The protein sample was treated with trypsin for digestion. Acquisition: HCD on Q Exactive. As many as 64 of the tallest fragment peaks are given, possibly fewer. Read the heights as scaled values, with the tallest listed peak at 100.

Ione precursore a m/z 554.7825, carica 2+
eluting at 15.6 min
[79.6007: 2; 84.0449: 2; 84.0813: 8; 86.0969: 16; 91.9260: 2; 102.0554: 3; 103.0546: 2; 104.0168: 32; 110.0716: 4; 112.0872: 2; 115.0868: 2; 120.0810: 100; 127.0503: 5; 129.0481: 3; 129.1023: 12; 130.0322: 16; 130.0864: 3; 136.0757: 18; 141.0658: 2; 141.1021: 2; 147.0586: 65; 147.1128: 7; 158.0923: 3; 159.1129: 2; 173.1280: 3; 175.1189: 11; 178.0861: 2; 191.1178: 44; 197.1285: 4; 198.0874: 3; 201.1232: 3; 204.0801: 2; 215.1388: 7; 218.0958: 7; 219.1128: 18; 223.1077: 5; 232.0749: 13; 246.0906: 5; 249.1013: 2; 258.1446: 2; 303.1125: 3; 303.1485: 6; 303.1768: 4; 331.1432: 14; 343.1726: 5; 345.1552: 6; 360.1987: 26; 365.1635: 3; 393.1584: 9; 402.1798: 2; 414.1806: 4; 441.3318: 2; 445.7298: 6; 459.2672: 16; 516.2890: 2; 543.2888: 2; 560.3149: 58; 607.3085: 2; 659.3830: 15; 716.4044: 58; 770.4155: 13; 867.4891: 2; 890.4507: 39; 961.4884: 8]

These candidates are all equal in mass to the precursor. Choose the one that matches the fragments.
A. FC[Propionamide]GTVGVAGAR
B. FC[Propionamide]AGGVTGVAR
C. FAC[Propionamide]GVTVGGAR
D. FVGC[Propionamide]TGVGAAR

C = FAC[Propionamide]GVTVGGAR. Matched b and y ions by option: 3 for A, 5 for B, 12 for C and 2 for D.

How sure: fairly high, 90%
Ion assignments: 112.0872 is immonium R-NH3, 120.0810 is immonium F, 158.0923 is y1-NH3+, 173.1280 is internal VT-CO, 175.1189 is y1+, 191.1178 is a2+, 201.1232 is internal VT, 204.0801 is internal C[Propionamide]G-CO, 218.0958 is internal AC[Propionamide]-CO, 219.1128 is b2+, 232.0749 is internal C[Propionamide]G, 246.0906 is internal AC[Propionamide], 258.1446 is internal GVT, 303.1125 is internal AC[Propionamide]G, 303.1768 is y3+, 331.1432 is internal C[Propionamide]GV, 343.1726 is y4-NH3+, 360.1987 is y4+, 365.1635 is a3+, 393.1584 is b3+, 402.1798 is internal AC[Propionamide]GV, 445.7298 is y9++, 459.2672 is y5+, 543.2888 is y6-NH3+, 560.3149 is y6+, 659.3830 is y7+, 716.4044 is y8+, 890.4507 is y9+, 961.4884 is y10+